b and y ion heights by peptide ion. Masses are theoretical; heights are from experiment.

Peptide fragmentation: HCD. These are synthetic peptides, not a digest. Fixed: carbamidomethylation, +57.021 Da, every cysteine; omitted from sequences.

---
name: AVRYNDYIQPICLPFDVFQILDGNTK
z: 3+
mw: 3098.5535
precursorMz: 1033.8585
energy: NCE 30
mz: [1606.8046, 1493.7634, 1396.7107, 1333.6899, 1249.6423, 1134.6154, 1123.5531, 1035.5470, 995.4945, 989.0112, 940.4847, 888.4785, 882.4105, 760.4199, 747.3854, 719.3471, 647.3359, 610.8066, 604.3202, 562.2802, 534.2518, 498.2509, 419.2249, 248.1605, 147.1128]
relInt: [19, 62, 12, 15, 7, 7, 100, 30, 36, 12, 4, 15, 28, 18, 23, 21, 30, 7, 4, 14, 19, 4, 22, 5, 12]
assignment: ["b13", "y13", "y12", "b11", "y11", "y10", "b9", "y9", "b8", "y17++", "y16++", "y8", "b7", "y7", "y13++", "b6", "y6", "b10++", "b5", "b9++", "y5", "b8++", "y4", "y2", "y1"]

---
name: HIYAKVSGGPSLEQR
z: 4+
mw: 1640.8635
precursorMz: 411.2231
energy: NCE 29
mz: [913.4890, 799.4461, 670.3539, 632.3362, 613.3456, 549.2905, 545.3042, 505.7745, 502.2755, 485.2507, 457.2481, 432.2201, 414.2136, 400.2267, 365.1981, 356.7107, 303.1775, 273.1557, 251.1503, 207.6104, 175.1190]
relInt: [2, 2, 3, 26, 8, 17, 35, 2, 19, 17, 31, 100, 35, 3, 7, 6, 68, 3, 45, 1, 32]
assignment: ["b9", "b7", "b13++", "y5", "b5", "b11++", "y4", "b10++", "y14+++", "b4", "b9++", "y3", "b3", "b7++", "y6++", "b6++", "y2", "y4++", "b2", "b3++", "y1"]

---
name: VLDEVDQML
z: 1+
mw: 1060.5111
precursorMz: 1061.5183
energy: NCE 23
mz: [930.4237, 849.3658, 799.3832, 734.3389, 671.3246, 605.2963, 556.2977, 506.2279, 457.2293, 391.2010, 328.1867, 263.1424, 213.1598, 132.1019]
relInt: [100, 4, 61, 3, 28, 7, 31, 8, 24, 6, 3, 3, 1, 1]
assignment: ["b8", "y7", "b7", "y6", "b6", "y5", "b5", "y4", "b4", "y3", "b3", "y2", "b2", "y1"]

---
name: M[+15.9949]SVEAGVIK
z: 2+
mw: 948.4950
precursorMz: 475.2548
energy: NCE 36
mz: [802.4669, 715.4349, 616.3665, 487.3239, 416.2867, 359.2653, 334.1431, 260.1969, 244.1656, 235.0747, 147.1128]
relInt: [20, 34, 100, 65, 36, 7, 19, 80, 2, 38, 60]
assignment: ["y8", "y7", "y6", "y5", "y4", "y3", "b3", "y2", "y5++", "b2", "y1"]